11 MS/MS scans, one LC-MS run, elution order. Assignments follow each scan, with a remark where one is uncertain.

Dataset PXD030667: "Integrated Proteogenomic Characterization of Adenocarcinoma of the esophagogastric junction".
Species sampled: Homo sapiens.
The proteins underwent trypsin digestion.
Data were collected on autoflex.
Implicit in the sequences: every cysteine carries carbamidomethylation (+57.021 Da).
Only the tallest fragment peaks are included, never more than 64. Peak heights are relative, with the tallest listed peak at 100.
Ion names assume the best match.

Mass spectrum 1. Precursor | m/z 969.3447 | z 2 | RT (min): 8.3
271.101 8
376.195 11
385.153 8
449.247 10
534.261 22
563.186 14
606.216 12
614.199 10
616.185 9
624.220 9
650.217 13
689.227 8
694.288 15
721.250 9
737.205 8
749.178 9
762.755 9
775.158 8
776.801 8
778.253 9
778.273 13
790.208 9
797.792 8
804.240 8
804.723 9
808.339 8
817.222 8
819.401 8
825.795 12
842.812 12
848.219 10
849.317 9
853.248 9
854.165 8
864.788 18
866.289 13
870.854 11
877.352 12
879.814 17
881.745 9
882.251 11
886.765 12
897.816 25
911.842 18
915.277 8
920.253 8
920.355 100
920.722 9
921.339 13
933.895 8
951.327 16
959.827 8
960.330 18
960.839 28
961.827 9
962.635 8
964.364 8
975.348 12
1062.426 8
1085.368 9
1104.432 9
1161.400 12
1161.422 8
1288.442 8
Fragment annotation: 920.355: parent-H3PO4^2+; 960.839: parent-NH3^2+; 534.261: y6; 960.330: parent-H2O^2+; 694.288: y7; 563.186: b7; 650.217: b8; 778.273: b10; 975.348: y9; 877.352: y9-H3PO4; 376.195: y4; 1085.368: y11-H2O; 1062.426: y12-H3PO4; 271.101: b4-H2O; 689.227: b9-H2O; 385.153: b6-H2O; 808.339: y8
Potential peptides:
1. SGGSGGCSGAGGAS[+79.9663]NCGTGSGR - 90%

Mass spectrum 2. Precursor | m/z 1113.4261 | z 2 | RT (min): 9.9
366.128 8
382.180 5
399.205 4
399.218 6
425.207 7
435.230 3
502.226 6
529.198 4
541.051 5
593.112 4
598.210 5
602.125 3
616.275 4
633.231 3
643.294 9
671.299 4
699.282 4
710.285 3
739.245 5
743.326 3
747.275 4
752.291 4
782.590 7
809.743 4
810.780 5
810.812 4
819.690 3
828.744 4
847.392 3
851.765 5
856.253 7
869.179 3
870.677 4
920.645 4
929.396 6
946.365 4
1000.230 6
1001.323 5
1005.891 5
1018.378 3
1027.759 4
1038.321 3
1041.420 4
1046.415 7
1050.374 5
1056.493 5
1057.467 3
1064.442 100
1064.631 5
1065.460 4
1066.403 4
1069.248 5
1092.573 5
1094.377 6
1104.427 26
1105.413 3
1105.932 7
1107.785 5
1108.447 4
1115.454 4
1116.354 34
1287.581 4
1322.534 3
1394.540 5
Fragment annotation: 1064.442: parent-H3PO4^2+; 1104.427: parent-H2O^2+; 502.226: b4; 382.180: y3-NH3; 399.205: y3; 616.275: b5
Potential peptides:
1. SERENPEES[+79.9663]DTETQDHSR - 35%
2. SERENPEESDT[+79.9663]ETQDHSR - 15%
3. SERENPEESDTET[+79.9663]QDHSR - 5%
Same sequence; the site is what is uncertain.

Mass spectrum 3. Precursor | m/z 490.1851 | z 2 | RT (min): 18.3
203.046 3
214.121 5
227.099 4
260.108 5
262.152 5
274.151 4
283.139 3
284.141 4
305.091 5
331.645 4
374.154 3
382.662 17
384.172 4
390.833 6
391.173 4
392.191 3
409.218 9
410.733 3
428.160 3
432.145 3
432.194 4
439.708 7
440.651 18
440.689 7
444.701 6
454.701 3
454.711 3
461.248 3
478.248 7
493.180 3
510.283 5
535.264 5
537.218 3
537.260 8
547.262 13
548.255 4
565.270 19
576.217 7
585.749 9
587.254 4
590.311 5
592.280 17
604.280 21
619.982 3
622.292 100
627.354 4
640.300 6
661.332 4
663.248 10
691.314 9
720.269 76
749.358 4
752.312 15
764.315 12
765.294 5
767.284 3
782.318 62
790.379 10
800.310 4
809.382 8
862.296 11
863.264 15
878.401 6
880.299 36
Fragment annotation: 622.292: y6-H3PO4; 720.269: y6; 782.318: y7-H3PO4; 880.299: y7; 565.270: y5-H3PO4; 440.651: y7^2+; 862.296: y7-H2O; 663.248: y5; 409.218: y3; 576.217: y4; 260.108: b2; 262.152: y2; 305.091: internal-CGS; 283.139: y5-H3PO4^2+; 392.191: y3-NH3
Potential peptides:
1. VCGSS[+79.9663]FSR - 95%

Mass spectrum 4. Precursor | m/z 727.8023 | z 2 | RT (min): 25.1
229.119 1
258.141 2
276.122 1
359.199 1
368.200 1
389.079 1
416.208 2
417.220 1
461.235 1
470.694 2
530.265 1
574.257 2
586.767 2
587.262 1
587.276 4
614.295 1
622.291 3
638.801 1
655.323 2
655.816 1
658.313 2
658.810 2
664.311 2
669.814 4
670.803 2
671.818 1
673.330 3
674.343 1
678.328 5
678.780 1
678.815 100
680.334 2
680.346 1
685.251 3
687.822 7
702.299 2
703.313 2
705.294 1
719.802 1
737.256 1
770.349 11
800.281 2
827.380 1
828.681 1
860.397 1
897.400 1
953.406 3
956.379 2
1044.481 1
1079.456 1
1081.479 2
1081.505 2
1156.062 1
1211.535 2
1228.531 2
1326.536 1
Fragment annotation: 678.815: parent-H3PO4^2+; 770.349: b7; 587.276: y6-H3PO4; 685.251: y6; 622.291: y12-H3PO4^2+; 953.406: b10-H3PO4; 655.323: b6; 258.141: y2-H2O; 956.379: y8; 586.767: y11-H3PO4^2+; 800.281: y7; 702.299: y7-H3PO4; 1081.479: b11-H3PO4; 461.235: y4; 827.380: b8; 1044.481: y9-H3PO4; 530.265: y5-H3PO4
Potential peptides:
1. [+42.0106]-AAAGWRDGS[+79.9663]GQEK - 99%

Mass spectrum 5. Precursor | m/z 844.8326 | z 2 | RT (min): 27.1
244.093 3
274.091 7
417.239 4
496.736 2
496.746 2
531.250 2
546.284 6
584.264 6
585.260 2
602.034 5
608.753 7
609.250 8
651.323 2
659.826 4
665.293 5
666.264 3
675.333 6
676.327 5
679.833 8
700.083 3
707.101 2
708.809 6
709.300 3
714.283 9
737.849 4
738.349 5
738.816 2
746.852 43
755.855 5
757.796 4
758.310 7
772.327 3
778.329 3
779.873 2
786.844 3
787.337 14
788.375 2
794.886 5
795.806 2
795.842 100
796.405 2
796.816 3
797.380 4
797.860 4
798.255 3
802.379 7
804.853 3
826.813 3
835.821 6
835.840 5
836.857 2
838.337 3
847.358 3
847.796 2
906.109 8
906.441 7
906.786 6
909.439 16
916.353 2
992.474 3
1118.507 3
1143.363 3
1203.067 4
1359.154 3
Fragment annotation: 795.842: parent-H3PO4^2+; 909.439: y7; 714.283: y11^2+; 609.250: y10-H3PO4^2+ isotope; 608.753: y10-H3PO4^2+; 708.809: y12-H3PO4^2+; 675.333: y5; 835.821: parent-H2O^2+; 546.284: y4; 665.293: y11-H3PO4^2+; 757.796: y12^2+; 417.239: y3; 992.474: y8-H3PO4; 244.093: b3-H2O; 1143.363: b10; 496.746: y8-H3PO4^2+; 916.353: b9-H3PO4
Potential peptides:
1. SSSLGS[+79.9663]T[+79.9663]PHEELER - 98%

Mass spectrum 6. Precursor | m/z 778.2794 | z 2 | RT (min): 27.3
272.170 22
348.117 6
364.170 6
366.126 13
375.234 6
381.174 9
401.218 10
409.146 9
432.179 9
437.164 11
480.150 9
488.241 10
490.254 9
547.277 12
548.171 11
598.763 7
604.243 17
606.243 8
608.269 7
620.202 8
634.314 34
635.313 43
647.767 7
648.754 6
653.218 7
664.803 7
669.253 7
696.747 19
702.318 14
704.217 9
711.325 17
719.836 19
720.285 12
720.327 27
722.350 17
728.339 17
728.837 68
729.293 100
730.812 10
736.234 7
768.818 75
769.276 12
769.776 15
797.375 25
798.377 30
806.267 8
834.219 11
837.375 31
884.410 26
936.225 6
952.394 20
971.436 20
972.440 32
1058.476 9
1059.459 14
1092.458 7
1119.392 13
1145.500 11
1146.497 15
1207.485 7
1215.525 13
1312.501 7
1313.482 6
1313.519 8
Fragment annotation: 729.293: parent-H3PO4^2+; 635.313: y5; 837.375: y7; 272.170: y2; 952.394: y8; 696.747: y12^2+; 722.350: y6; 604.243: y11-H3PO4^2+; 769.776: parent-NH3^2+; 1119.392: y9; 366.126: b3; 769.276: parent-H2O^2+; 437.164: b4; 834.219: b7; 401.218: y3; 488.241: y4; 736.234: b7-H3PO4; 647.767: y12-H3PO4^2+; 1092.458: y10-H3PO4; 1207.485: y11-H3PO4; 348.117: b3-H2O
Potential peptides:
1. YSDAS[+79.9663]DDSFSEPR - 99%

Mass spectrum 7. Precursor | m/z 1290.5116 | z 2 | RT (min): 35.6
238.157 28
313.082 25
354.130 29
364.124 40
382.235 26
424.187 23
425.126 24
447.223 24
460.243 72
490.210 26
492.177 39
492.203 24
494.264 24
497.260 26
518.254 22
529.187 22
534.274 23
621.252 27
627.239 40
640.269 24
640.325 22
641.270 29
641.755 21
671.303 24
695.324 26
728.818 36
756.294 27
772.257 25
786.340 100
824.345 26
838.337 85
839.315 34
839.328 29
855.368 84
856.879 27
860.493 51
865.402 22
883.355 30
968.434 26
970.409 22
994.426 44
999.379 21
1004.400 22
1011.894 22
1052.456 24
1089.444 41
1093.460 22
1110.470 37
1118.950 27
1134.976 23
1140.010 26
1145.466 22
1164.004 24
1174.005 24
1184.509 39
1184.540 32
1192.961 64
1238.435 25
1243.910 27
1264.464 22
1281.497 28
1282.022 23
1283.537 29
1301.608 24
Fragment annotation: 786.340: b7; 855.368: b8-H3PO4; 460.243: y5; 627.239: y6; 364.124: internal-S[+79.9663]PV; 1184.509: b11-H3PO4; 883.355: y8; 1281.497: parent-H2O^2+; 1301.608: y13-H3PO4; 640.269: b6-NH3; 1282.022: parent-NH3^2+; 1264.464: b11-H2O; 1011.894: b18-H3PO4^2+; 1145.466: b21-H3PO4^2+
Potential peptides:
1. QGADREES[+79.9663]PMTGVCVQQS[+79.9663]PVASS - 85%

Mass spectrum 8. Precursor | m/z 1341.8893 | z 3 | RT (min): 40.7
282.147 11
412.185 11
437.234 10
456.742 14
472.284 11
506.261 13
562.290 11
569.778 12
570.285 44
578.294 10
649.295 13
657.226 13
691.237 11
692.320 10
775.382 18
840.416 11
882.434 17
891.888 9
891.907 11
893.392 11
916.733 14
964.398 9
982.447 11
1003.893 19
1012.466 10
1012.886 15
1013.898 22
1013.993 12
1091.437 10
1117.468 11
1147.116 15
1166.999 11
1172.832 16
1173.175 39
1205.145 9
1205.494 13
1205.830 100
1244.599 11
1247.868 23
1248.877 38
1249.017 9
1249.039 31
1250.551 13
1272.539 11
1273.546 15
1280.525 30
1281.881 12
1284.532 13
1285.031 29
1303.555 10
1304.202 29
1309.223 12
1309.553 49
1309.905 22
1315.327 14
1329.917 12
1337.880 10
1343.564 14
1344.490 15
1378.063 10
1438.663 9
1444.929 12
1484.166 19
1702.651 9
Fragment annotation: 1309.553: b14-H2O; 1280.525: y38^3+; 1304.202: y39^3+; 1285.031: y25^2+ isotope; 456.742: y10^2+; 1284.532: y25^2+; 569.778: y12^2+; 1309.223: parent-H3PO4^3+; 282.147: b3; 891.907: y18^2+; 1249.017: y24^2+
Potential peptides:
1. [+42.0106]-AAPEPLS[+79.9663]PAGGAGEEAPEEDEDEAEAEDPERPNAGAGGGR - 60%

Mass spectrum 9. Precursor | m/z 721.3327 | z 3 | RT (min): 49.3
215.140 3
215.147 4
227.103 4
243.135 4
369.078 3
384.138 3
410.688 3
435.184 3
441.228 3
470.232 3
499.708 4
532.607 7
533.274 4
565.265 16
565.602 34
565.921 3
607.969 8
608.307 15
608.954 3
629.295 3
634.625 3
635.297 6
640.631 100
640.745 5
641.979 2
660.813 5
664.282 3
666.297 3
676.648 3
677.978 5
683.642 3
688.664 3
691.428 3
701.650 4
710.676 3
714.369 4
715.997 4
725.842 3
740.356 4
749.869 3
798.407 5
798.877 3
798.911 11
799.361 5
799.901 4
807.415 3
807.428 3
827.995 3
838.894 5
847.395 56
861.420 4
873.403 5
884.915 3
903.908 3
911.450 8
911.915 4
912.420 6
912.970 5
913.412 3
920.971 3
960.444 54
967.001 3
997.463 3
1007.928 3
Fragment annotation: 640.631: y16^3+; 847.395: y14^2+; 960.444: y16^2+; 911.450: y16-H3PO4^2+; 912.420: y15^2+ isotope; 798.407: b13^2+; 660.813: y11^2+; 838.894: y14-NH3^2+; 911.915: y15^2+; 861.420: b15-H3PO4^2+; 243.135: b2; 798.877: y13^2+; 683.642: y17^3+; 749.869: b12^2+; 215.140: a2; 410.688: y7^2+; 664.282: y6
Potential peptides:
1. IEPEPFENCLLRPGS[+79.9663]PAR - 99%

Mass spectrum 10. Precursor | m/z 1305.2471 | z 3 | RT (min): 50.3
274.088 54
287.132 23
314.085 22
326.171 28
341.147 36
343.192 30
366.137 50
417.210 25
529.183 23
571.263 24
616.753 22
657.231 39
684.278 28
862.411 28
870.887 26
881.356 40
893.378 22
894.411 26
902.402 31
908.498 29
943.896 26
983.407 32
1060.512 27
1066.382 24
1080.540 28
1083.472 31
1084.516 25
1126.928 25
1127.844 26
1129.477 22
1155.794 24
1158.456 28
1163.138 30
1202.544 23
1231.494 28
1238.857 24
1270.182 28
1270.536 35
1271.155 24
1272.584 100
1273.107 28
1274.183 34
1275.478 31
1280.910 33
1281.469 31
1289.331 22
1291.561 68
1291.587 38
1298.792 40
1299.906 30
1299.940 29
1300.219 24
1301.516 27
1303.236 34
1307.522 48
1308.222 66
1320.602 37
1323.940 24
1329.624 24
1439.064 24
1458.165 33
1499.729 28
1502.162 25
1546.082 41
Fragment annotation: 1272.584: parent-H3PO4^3+; 881.356: y7; 1458.165: b28-NH3^2+; 1502.162: y28^2+; 893.378: b8-H2O; 1129.477: y9
Potential peptides:
1. T[+79.9663]QGTSLRSPVSFSPTDHSLSTSSGSSIFTPEYDDSR - 25%
2. TQGTSLRS[+79.9663]PVSFSPTDHSLSTSSGSSIFTPEYDDSR - 15%
3. TQGTS[+79.9663]LRSPVSFSPTDHSLSTSSGSSIFTPEYDDSR - 5%
Same sequence; the site is what is uncertain.

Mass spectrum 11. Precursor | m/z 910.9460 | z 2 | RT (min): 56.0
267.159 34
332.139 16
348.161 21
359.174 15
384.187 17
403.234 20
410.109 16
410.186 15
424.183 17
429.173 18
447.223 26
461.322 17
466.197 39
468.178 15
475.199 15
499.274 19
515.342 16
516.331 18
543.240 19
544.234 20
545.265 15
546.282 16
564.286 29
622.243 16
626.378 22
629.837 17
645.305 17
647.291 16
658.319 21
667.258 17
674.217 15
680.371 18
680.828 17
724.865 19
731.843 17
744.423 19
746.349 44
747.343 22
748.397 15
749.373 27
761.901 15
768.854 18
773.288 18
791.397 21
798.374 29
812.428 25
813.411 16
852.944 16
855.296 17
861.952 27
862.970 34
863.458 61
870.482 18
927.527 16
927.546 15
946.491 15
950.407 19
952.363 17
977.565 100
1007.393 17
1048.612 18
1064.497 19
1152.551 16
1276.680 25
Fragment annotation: 977.565: y9; 746.349: b7-H3PO4; 861.952: parent-H3PO4^2+; 447.223: b4-H3PO4; 812.428: y15-H3PO4^2+; 1276.680: y12; 1048.612: y10; 680.371: y13-H3PO4^2+; 773.288: b6; 629.837: y12-H2O^2+; 761.901: y14-H3PO4^2+
Potential peptides:
1. VTYT[+79.9663]PMAPGSYLISIK - 90%